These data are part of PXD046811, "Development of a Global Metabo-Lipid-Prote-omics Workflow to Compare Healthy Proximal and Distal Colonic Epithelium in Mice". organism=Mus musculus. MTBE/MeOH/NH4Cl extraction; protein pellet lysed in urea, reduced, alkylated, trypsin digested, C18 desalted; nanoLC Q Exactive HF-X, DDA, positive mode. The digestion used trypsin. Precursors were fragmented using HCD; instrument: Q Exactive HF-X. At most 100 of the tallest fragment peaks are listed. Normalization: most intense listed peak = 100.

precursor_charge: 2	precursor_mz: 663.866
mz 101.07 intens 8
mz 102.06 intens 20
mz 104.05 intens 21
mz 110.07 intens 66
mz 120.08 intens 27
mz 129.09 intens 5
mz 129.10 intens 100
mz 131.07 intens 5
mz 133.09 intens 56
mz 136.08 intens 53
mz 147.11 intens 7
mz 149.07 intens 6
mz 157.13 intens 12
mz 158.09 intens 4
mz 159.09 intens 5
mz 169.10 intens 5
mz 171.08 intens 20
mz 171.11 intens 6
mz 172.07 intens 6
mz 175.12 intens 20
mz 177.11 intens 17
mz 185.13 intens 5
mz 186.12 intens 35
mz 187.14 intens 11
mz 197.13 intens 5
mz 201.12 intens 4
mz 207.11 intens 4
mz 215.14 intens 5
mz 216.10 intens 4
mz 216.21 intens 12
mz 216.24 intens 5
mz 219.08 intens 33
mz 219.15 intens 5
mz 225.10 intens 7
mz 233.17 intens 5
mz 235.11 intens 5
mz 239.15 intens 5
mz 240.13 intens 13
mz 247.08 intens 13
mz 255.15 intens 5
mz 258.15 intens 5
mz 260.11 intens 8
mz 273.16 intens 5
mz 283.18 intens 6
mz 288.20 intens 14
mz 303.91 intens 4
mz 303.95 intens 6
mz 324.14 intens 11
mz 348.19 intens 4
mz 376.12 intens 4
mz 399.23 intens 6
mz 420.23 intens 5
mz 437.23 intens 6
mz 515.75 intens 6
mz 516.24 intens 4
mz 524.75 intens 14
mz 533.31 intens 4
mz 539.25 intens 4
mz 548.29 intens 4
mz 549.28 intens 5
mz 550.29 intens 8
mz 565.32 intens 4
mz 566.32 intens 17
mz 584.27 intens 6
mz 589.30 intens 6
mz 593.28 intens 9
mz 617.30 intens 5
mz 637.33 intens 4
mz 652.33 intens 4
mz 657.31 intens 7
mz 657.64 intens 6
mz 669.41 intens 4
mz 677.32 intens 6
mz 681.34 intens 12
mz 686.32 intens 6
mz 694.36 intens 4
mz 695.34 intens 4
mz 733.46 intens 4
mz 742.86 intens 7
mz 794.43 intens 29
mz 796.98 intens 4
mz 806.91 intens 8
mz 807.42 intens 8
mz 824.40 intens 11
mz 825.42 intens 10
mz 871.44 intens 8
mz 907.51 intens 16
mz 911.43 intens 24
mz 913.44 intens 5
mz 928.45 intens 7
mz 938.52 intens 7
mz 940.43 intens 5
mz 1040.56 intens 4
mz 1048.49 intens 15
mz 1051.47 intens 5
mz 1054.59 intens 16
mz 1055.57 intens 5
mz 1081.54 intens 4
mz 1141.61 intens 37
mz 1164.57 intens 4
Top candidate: GKSFILDFMLR - moderate / GKSFLLDFMLR - very weak
Leucine and isoleucine cannot be told apart here.
Observed mass: 1325.717 Da
Peaks accounted for (best match): 1141.61 (y9), 186.12 (b2), 794.43 (y6), 120.08 (F immonium), 104.05 (M immonium), 175.12 (y1), 566.32 (y4), 907.51 (y7), 1054.59 (y8), 288.20 (y2), 681.34 (y5), 273.16 (b3), 255.15 (b3-H2O), 169.10 (b2-NH3), 420.23 (b4), 549.28 (y4-NH3), 533.31 (b5), 348.19 (int(SFI)), 158.09 (y1-NH3)